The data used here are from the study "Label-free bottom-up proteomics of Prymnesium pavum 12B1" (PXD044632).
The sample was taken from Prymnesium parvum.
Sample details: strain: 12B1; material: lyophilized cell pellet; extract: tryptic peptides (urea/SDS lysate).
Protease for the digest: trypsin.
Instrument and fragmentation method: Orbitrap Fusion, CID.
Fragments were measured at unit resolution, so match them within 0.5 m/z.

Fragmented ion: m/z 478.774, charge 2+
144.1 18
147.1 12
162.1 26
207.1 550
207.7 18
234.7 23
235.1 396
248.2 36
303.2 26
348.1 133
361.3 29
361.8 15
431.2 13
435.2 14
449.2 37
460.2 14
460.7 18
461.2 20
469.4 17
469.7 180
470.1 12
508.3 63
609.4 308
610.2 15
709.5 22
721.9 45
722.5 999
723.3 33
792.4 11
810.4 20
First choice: SFLTFLTK
Posterior probability: 0.99
Other contenders: n/a
Mods: none; Calculated monoisotopic mass: 955.5379 Da; Backbone bonds with an ion: 6 of 7; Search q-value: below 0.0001; Species: Prymnesium parvum; Stretches of unproven order: S1-F2
Assignments:
144.1 18 unassigned
147.1 12 y1
162.1 26 unassigned
207.1 550 a2
207.7 18 unassigned
234.7 23 unassigned
235.1 396 b2
248.2 36 y2
303.2 26 unassigned
348.1 133 b3
361.3 29 y3
361.8 15 unassigned
431.2 13 unassigned
435.2 14 unassigned
449.2 37 b4
460.2 14 unassigned
460.7 18 unassigned
461.2 20 unassigned
469.4 17 unassigned
469.7 180 precursor-H2O²⁺
470.1 12 unassigned
508.3 63 y4
609.4 308 y5
610.2 15 unassigned
709.5 22 b6
721.9 45 unassigned
722.5 999 y6
723.3 33 unassigned
792.4 11 unassigned
810.4 20 b7